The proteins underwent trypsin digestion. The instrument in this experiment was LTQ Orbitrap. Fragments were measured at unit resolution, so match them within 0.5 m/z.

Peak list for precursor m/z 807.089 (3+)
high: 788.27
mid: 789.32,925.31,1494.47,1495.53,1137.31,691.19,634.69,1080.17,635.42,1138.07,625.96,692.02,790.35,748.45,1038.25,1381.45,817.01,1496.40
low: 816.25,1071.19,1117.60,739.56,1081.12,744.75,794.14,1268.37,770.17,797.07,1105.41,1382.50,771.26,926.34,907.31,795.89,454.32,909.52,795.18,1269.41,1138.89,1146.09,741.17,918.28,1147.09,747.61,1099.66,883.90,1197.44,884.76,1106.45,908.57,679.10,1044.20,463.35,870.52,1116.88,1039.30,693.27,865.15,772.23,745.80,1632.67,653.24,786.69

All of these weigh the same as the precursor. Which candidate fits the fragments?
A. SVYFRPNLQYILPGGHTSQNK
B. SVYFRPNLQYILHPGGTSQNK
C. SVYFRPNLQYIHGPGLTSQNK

Answer: B
How many b and y ions match? 16 for A, 18 for B and 14 for C.

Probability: 99%
Ion assignments:
* 625.96 = b10-H2O(2+)
* 634.69 = b10(2+)
* 653.24 = b5
* 691.19 = y7
* 788.27 = y8
* 789.32 = y8 iso1
* 816.25 = b13(2+)
* 865.15 = b14(2+)
* 883.90 = y16(2+)
* 907.31 = y9-H2O
* 925.31 = y9
* 926.34 = y9 iso1
* 1038.25 = y10
* 1039.30 = y10 iso1
* 1071.19 = b19-H2O(2+)
* 1080.17 = b19(2+)
* 1105.41 = b9
* 1106.45 = b9 iso1
* 1116.88 = y19(2+)
* 1137.31 = b20(2+)
* 1268.37 = b10
* 1269.41 = b10 iso1
* 1381.45 = b11
* 1382.50 = b11 iso1
* 1494.47 = b12
* 1495.53 = b12 iso1